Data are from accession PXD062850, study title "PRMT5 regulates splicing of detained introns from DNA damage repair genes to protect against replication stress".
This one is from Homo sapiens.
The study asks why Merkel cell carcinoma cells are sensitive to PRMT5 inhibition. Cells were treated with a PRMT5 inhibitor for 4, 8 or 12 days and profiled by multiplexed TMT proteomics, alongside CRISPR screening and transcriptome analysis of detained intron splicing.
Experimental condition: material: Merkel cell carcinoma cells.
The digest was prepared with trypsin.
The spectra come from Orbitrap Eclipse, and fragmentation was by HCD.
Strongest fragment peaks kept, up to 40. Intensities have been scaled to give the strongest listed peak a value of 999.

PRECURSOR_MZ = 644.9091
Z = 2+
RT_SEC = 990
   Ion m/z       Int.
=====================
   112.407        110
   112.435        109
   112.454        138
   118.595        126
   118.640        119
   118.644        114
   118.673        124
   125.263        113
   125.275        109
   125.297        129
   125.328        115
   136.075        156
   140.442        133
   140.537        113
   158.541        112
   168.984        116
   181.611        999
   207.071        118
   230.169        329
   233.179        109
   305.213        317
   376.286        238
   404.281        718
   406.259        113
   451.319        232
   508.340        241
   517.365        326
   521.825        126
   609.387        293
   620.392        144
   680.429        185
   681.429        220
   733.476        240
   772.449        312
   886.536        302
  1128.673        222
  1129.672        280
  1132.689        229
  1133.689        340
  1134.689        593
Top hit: (tmtpro)-LVIELLER 0.55; else something else 0.45
Fragment assignments:
ion	m/z
y6	772.449
b2	517.365
intact tag	305.213